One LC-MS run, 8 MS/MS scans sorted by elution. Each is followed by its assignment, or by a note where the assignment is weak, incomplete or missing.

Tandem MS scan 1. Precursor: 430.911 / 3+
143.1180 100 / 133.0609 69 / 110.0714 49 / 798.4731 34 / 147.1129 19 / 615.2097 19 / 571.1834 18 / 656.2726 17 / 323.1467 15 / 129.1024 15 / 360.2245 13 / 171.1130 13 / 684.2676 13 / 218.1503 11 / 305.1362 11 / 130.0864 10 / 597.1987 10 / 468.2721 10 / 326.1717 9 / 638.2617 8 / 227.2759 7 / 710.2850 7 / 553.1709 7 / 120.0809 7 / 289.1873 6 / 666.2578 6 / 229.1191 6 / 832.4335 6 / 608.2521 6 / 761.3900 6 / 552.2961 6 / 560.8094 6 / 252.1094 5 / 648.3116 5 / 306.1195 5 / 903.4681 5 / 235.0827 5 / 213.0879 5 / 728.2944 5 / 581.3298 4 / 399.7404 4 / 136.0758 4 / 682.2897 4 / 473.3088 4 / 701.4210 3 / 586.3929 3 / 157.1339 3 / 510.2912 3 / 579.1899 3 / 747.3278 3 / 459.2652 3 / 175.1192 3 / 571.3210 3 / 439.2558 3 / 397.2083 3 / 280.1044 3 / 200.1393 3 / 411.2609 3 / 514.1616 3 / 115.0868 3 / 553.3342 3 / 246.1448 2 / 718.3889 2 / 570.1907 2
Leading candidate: GLANHPDLIAAAK (confidence 99%)
Explained intensity: 56%; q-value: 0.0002; Residues whose order the peaks leave open: G1-L2, A3-N4
Peak identities: 147.11 = y1, 218.15 = y2, 289.19 = y3, 360.22 = y4, 473.31 = y5, 586.39 = y6, 701.42 = y7, 798.47 = y8, 399.74 = y8(2+), 468.27 = y9(2+), 560.81 = y11(2+), 171.11 = b2, 129.10 = y1-H2O, 130.09 = y1-NH3, 200.14 = y2-H2O, 459.27 = y9-H2O(2+), 552.30 = y11-NH3(2+), 143.12 = a2, 213.09 = internal PD, 229.12 = internal DL, 252.11 = internal NH, 323.15 = internal ANH, 326.17 = internal PDL, 439.26 = internal PDLI, 510.29 = internal PDLIA, 581.33 = internal PDLIAA, 110.07 = immonium H

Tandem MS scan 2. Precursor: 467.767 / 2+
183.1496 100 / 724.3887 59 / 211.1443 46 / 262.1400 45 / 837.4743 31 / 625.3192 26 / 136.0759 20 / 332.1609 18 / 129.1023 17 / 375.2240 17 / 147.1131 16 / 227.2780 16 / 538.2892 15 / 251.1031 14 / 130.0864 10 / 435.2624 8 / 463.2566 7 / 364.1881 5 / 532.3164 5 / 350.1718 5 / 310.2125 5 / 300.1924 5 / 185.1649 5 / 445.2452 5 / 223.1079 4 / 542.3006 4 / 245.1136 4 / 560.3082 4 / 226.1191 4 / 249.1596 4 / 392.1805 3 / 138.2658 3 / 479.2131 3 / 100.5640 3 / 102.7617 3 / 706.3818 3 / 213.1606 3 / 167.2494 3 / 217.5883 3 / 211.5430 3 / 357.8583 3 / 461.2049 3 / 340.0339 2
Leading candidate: PLVSYIDK (confidence 99%)
Explained intensity: 89%; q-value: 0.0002; Residues whose order the peaks leave open: none
Peak identities: 147.11 = y1, 262.14 = y2, 375.22 = y3, 538.29 = y4, 625.32 = y5, 724.39 = y6, 837.47 = y7, 211.14 = b2, 310.21 = b3, 560.31 = b5, 129.10 = y1-H2O, 130.09 = y1-NH3, 245.11 = y2-NH3, 706.38 = y6-H2O, 542.30 = b5-H2O, 183.15 = a2, 532.32 = a5, 185.16 = internal LV-CO, 213.16 = internal LV, 223.11 = internal SY-CO, 251.10 = internal SY, 300.19 = internal LVS, 332.16 = internal VSY-H2O, 350.17 = internal VSY, 364.19 = internal SYI, 392.18 = internal YID, 463.26 = internal LVSY, 479.21 = internal SYID, 136.08 = immonium Y

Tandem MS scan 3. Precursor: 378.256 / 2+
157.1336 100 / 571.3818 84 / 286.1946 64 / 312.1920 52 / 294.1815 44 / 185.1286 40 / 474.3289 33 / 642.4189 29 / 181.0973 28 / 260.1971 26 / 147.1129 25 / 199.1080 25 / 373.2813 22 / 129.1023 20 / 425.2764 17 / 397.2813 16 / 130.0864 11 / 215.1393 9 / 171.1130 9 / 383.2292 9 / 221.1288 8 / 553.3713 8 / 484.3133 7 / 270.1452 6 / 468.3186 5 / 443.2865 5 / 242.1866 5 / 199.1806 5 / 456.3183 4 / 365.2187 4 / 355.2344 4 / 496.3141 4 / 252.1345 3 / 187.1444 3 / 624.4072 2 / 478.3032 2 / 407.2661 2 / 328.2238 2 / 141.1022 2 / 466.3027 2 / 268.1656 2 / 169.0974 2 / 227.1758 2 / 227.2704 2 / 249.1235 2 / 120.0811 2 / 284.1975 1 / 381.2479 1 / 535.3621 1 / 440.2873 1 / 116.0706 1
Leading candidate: IAPTLLK (confidence 95%); alternatively LAPTLLK (confidence 5%)
Leucine and isoleucine cannot be told apart here.
Explained intensity: 93%; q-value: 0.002; Residues whose order the peaks leave open: none
Peak identities for the first candidate: 147.11 = y1, 260.20 = y2, 373.28 = y3, 474.33 = y4, 571.38 = y5, 286.19 = y5(2+), 642.42 = y6, 185.13 = b2, 383.23 = b4, 496.31 = b5, 129.10 = y1-H2O, 130.09 = y1-NH3, 242.19 = y2-H2O, 456.32 = y4-H2O, 553.37 = y5-H2O, 624.41 = y6-H2O, 365.22 = b4-H2O, 478.30 = b5-H2O, 157.13 = a2, 355.23 = a4, 468.32 = a5, 141.10 = internal AP-CO, 169.10 = internal AP, 171.11 = internal PT-CO, 181.10 = internal PT-H2O, 187.14 = internal TL-CO, 199.11 = internal PT, 199.18 = internal LL-CO, 215.14 = internal TL, 227.18 = internal LL, 252.13 = internal APT-H2O, 270.15 = internal APT, 294.18 = internal PTL-H2O, 312.19 = internal PTL, 328.22 = internal TLL, 425.28 = internal PTLL

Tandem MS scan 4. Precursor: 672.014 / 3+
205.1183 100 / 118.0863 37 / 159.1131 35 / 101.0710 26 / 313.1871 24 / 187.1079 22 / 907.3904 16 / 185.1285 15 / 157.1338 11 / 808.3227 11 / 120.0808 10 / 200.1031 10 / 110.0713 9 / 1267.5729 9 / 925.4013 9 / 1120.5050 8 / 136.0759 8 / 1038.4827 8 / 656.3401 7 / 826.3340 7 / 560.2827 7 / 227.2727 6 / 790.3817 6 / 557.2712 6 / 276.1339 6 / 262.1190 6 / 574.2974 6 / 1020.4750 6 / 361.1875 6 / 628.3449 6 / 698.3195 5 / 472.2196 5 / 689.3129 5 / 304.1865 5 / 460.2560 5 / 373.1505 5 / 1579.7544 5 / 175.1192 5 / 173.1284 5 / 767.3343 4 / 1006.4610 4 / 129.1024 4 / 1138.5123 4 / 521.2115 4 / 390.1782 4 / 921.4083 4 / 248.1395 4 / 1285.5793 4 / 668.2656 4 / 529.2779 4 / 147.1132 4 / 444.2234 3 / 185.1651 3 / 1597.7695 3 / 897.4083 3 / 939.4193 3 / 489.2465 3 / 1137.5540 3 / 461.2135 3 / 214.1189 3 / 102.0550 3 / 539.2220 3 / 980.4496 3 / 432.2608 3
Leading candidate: IAQFNVVSEAHNEGTIVSV (confidence 90%)
Explained intensity: 61%; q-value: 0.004; Residues whose order the peaks leave open: I1-A2, V6-T15
Peak identities: 118.09 = y1, 205.12 = y2, 304.19 = y3, 185.13 = b2, 313.19 = b3, 460.26 = b4, 574.30 = b5, 1597.77 = b15, 187.11 = y2-H2O, 1137.55 = y11-H2O, 557.27 = b5-NH3, 656.34 = b6-NH3, 1579.75 = b15-H2O, 790.38 = b15-H2O(2+), 157.13 = a2, 432.26 = a4, 200.10 = internal AQ, 214.12 = internal NV, 248.14 = internal QF-CO, 262.12 = internal FN, 276.13 = internal QF, 361.19 = internal FNV, 390.18 = internal QFN, 461.21 = internal AQFN, 489.25 = internal QFNV, 101.07 = immonium Q, 102.06 = immonium E, 110.07 = immonium H, 120.08 = immonium F

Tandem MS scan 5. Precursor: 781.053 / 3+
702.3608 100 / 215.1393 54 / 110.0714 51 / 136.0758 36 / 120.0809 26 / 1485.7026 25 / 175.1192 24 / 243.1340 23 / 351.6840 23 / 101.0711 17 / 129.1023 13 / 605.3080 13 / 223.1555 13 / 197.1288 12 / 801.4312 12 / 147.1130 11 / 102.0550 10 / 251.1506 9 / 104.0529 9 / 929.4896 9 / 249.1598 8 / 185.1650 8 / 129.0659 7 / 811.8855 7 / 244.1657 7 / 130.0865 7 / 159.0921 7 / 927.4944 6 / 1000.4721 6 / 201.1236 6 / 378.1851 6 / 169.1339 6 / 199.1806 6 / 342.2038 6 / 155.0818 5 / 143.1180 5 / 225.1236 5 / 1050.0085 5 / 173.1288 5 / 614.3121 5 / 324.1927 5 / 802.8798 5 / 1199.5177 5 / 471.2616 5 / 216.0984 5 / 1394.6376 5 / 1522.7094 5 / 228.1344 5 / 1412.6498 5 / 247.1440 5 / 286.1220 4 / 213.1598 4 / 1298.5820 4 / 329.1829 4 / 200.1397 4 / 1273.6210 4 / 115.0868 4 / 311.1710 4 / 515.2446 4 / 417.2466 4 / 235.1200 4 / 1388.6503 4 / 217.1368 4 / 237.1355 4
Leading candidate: EIVFMVHPDQSEQVPGMIER (confidence 99%)
Explained intensity: 75%; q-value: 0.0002; Residues whose order the peaks leave open: E1-I2, F4-V6, Q10-E12, G16-M17, I18-E19
Peak identities: 175.12 = y1, 417.25 = y3, 605.31 = y5, 702.36 = y6, 351.68 = y6(2+), 801.43 = y7, 929.49 = y8, 1273.62 = y11, 1388.65 = y12, 1485.70 = y13, 811.89 = y14(2+), 1000.47 = y17(2+), 1050.01 = y18(2+), 243.13 = b2, 342.20 = b3, 1412.65 = b12, 802.88 = y14-H2O(2+), 225.12 = b2-H2O, 324.19 = b3-H2O, 471.26 = b4-H2O, 1394.64 = b12-H2O, 1522.71 = b13-H2O, 102.06 = a1, 215.14 = a2, 155.08 = internal PG, 169.13 = internal VP-CO, 185.17 = internal IV-CO, 197.13 = internal VP, 200.14 = internal QV-CO, 213.16 = internal IV, 216.10 = internal QS, 228.13 = internal QV, 235.12 = internal HP, 237.14 = internal VH, 247.14 = internal VF, 286.12 = internal PGM, 378.19 = internal VFM, 515.24 = internal FMVH, 101.07 = immonium Q, 104.05 = immonium M, 110.07 = immonium H, 120.08 = immonium F

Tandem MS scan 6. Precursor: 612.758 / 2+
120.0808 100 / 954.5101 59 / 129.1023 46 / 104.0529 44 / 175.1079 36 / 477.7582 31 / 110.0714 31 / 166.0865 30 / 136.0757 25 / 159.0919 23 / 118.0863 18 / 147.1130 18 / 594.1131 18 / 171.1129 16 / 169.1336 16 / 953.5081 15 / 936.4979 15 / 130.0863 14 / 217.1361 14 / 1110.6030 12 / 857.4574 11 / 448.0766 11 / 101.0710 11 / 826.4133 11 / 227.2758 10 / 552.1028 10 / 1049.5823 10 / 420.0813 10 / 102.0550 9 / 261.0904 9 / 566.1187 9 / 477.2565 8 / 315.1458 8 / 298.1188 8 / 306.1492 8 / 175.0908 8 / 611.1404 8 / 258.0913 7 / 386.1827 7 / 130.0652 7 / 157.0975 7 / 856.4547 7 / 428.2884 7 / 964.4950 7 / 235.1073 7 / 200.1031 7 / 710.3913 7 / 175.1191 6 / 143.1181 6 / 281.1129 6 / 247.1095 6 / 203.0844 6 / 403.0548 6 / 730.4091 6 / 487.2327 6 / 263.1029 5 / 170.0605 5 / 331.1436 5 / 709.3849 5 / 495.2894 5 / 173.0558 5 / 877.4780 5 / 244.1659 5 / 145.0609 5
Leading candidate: GSMEEWQAMGV (confidence 65%)
Peak identities: 118.09 = y1, 175.11 = y2, 306.15 = y3, 145.06 = b2, 157.10 = y2-H2O, 258.09 = b3-H2O, 101.07 = immonium Q, 102.06 = immonium E, 104.05 = immonium M, 159.09 = immonium W

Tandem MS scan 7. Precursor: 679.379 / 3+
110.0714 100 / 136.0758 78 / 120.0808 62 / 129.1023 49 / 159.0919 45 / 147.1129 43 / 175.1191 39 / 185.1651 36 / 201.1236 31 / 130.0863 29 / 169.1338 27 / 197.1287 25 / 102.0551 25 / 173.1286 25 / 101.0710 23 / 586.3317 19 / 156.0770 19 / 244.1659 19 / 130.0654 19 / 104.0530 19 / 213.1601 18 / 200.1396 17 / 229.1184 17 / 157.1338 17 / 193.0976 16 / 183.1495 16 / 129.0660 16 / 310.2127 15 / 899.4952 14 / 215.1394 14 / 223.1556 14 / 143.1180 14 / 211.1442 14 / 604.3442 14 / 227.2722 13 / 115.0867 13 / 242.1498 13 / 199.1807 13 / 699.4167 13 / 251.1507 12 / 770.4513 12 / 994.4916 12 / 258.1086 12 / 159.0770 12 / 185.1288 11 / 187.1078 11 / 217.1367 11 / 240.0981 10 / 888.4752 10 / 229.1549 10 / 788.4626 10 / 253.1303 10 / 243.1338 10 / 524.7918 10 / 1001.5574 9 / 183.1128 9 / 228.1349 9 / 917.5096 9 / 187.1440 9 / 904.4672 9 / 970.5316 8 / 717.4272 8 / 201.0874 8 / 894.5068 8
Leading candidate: no confident match

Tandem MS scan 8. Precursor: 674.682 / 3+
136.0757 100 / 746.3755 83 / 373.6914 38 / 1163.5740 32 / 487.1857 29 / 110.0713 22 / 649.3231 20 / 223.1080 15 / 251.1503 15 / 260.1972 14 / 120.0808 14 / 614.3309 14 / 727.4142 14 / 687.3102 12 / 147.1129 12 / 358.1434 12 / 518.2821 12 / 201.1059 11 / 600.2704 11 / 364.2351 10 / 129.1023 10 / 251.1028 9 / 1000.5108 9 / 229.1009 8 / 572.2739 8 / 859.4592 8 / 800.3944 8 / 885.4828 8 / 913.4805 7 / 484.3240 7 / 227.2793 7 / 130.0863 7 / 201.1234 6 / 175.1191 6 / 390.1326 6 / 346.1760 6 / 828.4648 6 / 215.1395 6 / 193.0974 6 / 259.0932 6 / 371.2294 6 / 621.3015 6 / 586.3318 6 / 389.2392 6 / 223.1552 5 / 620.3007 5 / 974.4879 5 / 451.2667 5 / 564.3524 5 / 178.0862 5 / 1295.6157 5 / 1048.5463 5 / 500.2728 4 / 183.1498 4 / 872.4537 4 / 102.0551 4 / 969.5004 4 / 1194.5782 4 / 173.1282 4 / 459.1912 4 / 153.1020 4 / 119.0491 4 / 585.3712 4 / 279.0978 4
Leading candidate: YSLLHLTGYDLPMEELK (confidence 99%)
Explained intensity: 82%; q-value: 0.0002; Residues whose order the peaks leave open: Y1-S2, L3-H5
Peak identities: 147.11 = y1, 260.20 = y2, 389.24 = y3, 518.28 = y4, 649.32 = y5, 746.38 = y6, 373.69 = y6(2+), 859.46 = y7, 974.49 = y8, 1194.58 = y10, 1295.62 = y11, 251.10 = b2, 614.33 = b5, 727.41 = b6, 828.46 = b7, 885.48 = b8, 1048.55 = b9, 1163.57 = b10, 129.10 = y1-H2O, 130.09 = y1-NH3, 371.23 = y3-H2O, 500.27 = y4-H2O, 346.18 = b3-H2O, 223.11 = a2, 586.33 = a5, 173.13 = internal SL-CO, 201.11 = internal PM-CO, 201.12 = internal SL, 215.14 = internal LT, 223.16 = internal LH-CO, 229.10 = internal PM, 251.15 = internal LH, 259.09 = internal EE, 279.10 = internal YD, 358.14 = internal PME, 364.24 = internal LLH, 390.13 = internal MEE, 451.27 = internal SLLH, 487.19 = internal PMEE, 600.27 = internal PMEEL, 102.06 = immonium E, 110.07 = immonium H, 136.08 = immonium Y

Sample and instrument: Peptides were produced with trypsin as the protease. Ions fragmented via HCD.